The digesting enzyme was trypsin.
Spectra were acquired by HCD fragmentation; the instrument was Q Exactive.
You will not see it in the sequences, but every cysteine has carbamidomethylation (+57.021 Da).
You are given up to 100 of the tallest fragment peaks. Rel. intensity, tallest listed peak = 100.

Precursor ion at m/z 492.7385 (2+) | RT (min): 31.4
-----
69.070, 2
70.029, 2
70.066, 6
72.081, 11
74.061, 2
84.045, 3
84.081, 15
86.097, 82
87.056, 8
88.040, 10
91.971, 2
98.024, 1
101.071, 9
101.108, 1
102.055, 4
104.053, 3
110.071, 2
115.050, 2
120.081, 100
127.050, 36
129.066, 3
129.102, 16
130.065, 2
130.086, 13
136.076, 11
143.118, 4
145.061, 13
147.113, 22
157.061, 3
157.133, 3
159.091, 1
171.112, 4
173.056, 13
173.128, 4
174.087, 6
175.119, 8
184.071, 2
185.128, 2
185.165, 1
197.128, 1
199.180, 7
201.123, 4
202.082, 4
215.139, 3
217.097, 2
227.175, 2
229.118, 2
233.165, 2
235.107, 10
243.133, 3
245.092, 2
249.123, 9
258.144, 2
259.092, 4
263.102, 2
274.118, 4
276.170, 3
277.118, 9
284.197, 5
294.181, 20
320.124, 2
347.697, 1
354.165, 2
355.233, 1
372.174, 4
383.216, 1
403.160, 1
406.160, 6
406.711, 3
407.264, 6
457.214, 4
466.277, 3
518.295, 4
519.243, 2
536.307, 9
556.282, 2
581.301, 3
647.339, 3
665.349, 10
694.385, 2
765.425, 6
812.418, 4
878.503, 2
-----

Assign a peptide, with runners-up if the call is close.
GDFEELFK
Confidence: almost certain, 99%

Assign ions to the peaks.
120.081 F immonium; 86.097 L/I immonium; 147.113 y1+; 294.181 y2+; 129.102 y1-H2O+; 84.081 K-NH3 immonium; 173.056 b2+; 130.086 y1-NH3+; 145.061 a2+; 235.107 int DF-CO; 88.040 D immonium; 665.349 y5+; 277.118 int FE; 249.123 int FE-CO; 536.307 y4+; 407.264 y3+; 406.160 int FEE; 259.092 int EE; 812.418 y6+; 102.055 E immonium; 372.174 int EEL; 518.295 y4-H2O+; 647.339 y5-H2O+; 243.133 int EL; 84.045 E-H2O immonium; 215.139 int EL-CO; 406.711 y6++; 276.170 y2-H2O+; 263.102 int DF; 320.124 b3+; 519.243 int FEEL; 354.165 int EEL-H2O; 101.108 K immonium

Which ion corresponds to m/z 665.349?
The peak at m/z 665.349 is y5+: the last 5 residues (EELFK), charge 1+.

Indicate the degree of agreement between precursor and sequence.
The m/z calculates to 492.7373, so the error is +2.5 ppm.